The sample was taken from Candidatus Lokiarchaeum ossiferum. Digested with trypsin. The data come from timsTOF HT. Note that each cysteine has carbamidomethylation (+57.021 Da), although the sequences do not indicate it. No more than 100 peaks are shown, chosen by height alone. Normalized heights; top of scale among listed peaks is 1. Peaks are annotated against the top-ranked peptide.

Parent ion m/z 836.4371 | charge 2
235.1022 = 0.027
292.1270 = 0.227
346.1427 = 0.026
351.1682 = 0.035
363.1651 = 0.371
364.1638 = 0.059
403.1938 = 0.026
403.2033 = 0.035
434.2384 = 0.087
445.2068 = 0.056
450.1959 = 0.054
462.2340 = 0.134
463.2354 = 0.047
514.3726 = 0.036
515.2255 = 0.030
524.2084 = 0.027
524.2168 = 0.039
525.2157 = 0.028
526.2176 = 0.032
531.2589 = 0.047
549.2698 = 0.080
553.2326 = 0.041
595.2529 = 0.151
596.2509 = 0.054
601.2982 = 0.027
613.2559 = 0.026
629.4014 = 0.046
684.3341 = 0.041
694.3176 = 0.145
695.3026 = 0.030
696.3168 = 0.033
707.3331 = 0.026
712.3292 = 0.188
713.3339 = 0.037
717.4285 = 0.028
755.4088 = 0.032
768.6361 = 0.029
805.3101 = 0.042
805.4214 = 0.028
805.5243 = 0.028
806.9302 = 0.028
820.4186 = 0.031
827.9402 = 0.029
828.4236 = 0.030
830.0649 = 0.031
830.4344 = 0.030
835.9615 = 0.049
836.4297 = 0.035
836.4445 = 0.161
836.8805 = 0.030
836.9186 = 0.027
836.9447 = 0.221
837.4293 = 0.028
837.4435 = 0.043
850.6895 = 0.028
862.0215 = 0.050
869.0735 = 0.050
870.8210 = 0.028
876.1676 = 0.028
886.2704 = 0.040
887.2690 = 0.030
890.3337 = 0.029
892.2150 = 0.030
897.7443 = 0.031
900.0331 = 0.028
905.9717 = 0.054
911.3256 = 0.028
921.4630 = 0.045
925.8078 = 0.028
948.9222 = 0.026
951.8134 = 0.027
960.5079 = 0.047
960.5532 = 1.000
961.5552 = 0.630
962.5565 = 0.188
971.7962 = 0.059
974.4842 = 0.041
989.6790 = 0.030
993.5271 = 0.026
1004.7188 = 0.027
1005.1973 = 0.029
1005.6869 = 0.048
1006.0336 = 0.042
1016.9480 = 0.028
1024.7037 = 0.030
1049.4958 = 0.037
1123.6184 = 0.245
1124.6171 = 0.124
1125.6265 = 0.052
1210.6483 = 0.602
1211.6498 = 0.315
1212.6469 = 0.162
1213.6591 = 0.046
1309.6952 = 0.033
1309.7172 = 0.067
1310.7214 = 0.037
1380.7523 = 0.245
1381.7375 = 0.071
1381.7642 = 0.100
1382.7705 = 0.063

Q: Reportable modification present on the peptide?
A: Nope.

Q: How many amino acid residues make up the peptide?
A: 14 residues in total.

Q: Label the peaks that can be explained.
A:
514.3726 → y4
629.4014 → y5 +D
960.5532 → y8 +PFS
1123.6184 → y9 +Y
1210.6483 → y10 +S
1309.7172 → y11 +V
1380.7523 → y12 +A
292.1270 → b2 +YQ
363.1651 → b3 +A
462.2340 → b4 +V
549.2698 → b5 +S
712.3292 → b6 +Y
346.1427 → b3-NH3
445.2068 → b4-NH3
531.2589 → b5-H2O
694.3176 → b6-H2O
695.3026 → b6-NH3
434.2384 → a4
684.3341 → a6
827.9402 → precursor-NH3++
836.4445 → precursor++
463.2354 → b4 iso1
713.3339 → b6 iso1
836.9447 → precursor++ iso1
837.4435 → precursor++ iso2
961.5552 → y8 iso1
962.5565 → y8 iso2
1124.6171 → y9 iso1
1125.6265 → y9 iso2
1211.6498 → y10 iso1
1212.6469 → y10 iso2
1213.6591 → y10 iso3
1310.7214 → y11 iso1
1381.7642 → y12 iso1
1382.7705 → y12 iso2

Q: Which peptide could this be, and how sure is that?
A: YQAVSYPFSDLLIR (0.99)